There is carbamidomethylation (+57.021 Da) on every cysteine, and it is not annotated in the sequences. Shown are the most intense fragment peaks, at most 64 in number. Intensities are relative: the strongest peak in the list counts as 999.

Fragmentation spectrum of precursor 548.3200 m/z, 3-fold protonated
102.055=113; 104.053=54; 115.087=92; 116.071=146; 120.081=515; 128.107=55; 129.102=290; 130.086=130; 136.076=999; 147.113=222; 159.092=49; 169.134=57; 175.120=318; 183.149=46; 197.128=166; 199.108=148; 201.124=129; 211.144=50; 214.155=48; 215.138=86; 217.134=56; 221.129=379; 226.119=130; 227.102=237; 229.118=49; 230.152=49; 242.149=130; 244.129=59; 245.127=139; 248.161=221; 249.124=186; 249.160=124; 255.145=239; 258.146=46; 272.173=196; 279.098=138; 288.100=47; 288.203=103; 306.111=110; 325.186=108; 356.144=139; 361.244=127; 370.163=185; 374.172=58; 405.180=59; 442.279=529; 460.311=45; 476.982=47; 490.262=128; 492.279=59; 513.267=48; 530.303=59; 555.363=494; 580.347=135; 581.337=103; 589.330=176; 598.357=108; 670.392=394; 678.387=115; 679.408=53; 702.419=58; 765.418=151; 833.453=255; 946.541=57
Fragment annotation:
m/z 175.120: y1 +R
m/z 272.173: y2 +P
m/z 442.279: y4 +GL
m/z 555.363: y5 +I
m/z 670.392: y6 +D
m/z 833.453: y7 +Y
m/z 946.541: y8 +L
m/z 242.149: b2 +QI
m/z 598.357: b6
m/z 255.145: y2-17
m/z 580.347: b6-18
m/z 581.337: b6-17
m/z 214.155: a2
m/z 183.149: LP-28 internal
m/z 197.128: LT-18 internal
m/z 201.124: DI-28 internal
m/z 211.144: LP internal
m/z 215.138: LT internal
m/z 226.119: TAA-18 internal
m/z 229.118: DI internal
m/z 244.129: TAA internal
m/z 279.098: YD internal
m/z 136.076: imm(Y)
Match: QILTAAVLYDIGLPR [90%]
Bond coverage: 9 of 14
Protein's organism: Homo sapiens
Observed mass: 1641.938 Da

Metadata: Sample species: Homo sapiens. Sample details: material: ejaculated spermatozoa. Protein cleavage by trypsin. The experiment used HCD for fragmentation.